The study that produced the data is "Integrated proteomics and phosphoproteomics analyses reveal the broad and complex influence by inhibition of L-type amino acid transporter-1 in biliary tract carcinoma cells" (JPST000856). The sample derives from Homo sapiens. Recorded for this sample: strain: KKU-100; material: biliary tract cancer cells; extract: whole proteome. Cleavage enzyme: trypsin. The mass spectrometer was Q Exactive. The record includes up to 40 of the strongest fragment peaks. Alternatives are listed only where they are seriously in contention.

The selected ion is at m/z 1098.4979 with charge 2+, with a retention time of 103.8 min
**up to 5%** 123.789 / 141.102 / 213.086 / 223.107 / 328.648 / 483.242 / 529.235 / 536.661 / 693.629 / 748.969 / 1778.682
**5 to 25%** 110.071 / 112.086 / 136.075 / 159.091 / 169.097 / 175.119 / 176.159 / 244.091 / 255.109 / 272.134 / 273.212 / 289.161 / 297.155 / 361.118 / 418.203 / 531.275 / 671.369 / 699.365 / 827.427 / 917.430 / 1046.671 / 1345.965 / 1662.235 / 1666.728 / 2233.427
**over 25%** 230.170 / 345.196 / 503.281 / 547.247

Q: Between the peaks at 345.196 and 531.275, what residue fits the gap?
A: The interval measures 186.079 and matches tryptophan (W), residue mass 186.079.

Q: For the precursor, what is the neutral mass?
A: 2194.981 Da, found by subtracting 1.00728 from the m/z and multiplying the difference by 2.

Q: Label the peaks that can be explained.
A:
| m/z | ion |
|---|---|
| 175.119 | y1 |
| 289.161 | y2 |
| 418.203 | y3 |
| 547.247 | y4 |
| 917.430 | y8 |
| 345.196 | b1 |
| 531.275 | b2 |
| 699.365 | b4 |
| 827.427 | b5 |
| 272.134 | y2-NH3 |
| 529.235 | y4-H2O |
| 503.281 | a2 |
| 671.369 | a4 |
| 141.102 | internal PA-CO |
| 169.097 | internal PA |
| 244.091 | internal EN |
| 297.155 | internal PAQ |
| 361.118 | internal C[Carbamidomethyl]EA |
| 112.086 | immonium R-NH3 |
| 136.075 | immonium Y |
| 159.091 | immonium W |
| 230.170 | intact tag |

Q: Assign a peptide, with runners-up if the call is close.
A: [TMT6plex]-DWPAQYC[Carbamidomethyl]EALADEENR
How sure: 0.99
Alternatives: none

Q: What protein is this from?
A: Non-structural maintenance of chromosomes element 3 homolog (NSMCE3, Q96MG7), residues 277 to 292.

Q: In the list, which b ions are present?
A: b1, b2, b4 and b5.

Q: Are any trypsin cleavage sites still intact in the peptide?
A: No site was missed.

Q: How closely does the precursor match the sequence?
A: The calculated value is m/z 1098.4969, and the resulting error is +0.9 ppm.